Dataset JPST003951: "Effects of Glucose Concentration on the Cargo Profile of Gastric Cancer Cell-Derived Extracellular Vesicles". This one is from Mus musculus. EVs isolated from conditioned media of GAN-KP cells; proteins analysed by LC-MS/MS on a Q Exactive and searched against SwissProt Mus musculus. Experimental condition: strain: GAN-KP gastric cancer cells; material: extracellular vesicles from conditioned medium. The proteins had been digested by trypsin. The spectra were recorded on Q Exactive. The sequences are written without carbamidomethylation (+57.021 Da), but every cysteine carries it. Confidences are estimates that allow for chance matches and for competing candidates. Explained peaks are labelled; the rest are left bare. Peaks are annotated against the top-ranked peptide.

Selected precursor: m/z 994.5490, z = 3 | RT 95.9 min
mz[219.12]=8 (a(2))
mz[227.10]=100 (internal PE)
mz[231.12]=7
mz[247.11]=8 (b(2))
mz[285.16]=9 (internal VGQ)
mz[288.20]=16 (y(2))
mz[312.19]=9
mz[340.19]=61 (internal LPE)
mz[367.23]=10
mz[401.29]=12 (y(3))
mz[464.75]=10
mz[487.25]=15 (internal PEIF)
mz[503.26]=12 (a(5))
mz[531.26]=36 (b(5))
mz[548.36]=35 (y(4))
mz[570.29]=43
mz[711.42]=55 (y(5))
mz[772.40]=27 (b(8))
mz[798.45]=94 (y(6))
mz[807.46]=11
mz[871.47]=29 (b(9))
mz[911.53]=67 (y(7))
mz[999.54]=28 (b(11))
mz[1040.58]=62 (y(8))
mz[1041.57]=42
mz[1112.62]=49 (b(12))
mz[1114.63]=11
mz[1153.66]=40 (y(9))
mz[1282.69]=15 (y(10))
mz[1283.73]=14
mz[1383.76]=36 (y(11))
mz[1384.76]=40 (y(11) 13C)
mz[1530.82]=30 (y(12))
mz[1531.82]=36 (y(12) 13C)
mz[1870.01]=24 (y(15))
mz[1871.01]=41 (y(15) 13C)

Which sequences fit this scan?
M(+15.99)VGQVLGAVGALPEIFTELEISYFLLR [99%]

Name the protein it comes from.
Eukaryotic translation initiation factor 2 subunit 3, X-linked (Eif2s3x, Q9Z0N1), residues 353 to 379; number of other genes with the same peptide: 1.

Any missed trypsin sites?
Missed cleavages: none.

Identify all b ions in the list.
b2, b5, b8, b9, b11 and b12.